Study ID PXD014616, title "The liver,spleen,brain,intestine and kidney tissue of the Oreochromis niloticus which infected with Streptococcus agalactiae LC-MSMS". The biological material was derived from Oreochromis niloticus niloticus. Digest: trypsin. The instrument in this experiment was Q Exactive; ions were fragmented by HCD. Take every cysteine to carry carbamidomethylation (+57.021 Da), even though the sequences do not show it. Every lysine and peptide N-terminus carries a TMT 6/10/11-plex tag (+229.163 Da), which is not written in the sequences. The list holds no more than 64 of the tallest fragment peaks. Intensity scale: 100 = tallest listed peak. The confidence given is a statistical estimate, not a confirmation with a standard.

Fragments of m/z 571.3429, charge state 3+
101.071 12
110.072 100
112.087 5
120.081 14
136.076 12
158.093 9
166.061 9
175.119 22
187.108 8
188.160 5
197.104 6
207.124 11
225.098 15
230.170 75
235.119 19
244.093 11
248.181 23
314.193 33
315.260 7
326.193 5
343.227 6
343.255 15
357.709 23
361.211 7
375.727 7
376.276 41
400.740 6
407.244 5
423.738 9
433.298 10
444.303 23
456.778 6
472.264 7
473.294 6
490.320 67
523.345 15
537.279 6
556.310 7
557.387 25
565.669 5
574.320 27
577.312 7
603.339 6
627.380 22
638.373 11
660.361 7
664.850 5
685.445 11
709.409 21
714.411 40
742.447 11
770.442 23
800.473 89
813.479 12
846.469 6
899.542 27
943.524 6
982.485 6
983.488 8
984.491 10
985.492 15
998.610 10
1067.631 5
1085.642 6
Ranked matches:
- ITLQDVVSHNK | 99%
Mods: only the fixed ones; Formula: C70[13C]8H132N18[15N]2O22; Cleavages seen: 10 of 10; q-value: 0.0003; Taxon: Oreochromis niloticus; Order not shown by the fragments: none
Assignments: 110.072 -> imm(H); 800.473 -> b5; 230.170 -> tag ion; 490.320 -> y2; 376.276 -> y1; 714.411 -> y4; 314.193 -> y3++; 899.542 -> b6; 557.387 -> b3; 357.709 -> y4++; 444.303 -> b2; 627.380 -> y3; 343.255 -> b1; 225.098 -> int(SH); 101.071 -> imm(Q); 813.479 -> y5; 685.445 -> b4; 244.093 -> int(QD); 998.610 -> b7; 187.108 -> int(VS); 315.260 -> a1; 660.361 -> b10-NH3++; 1085.642 -> b8; 197.104 -> int(SH-CO); 603.339 -> b9-NH3++; 456.778 -> y6++; 473.294 -> y2-NH3; 1067.631 -> b8-H2O; 407.244 -> y5++; 565.669 -> precursor-NH3+++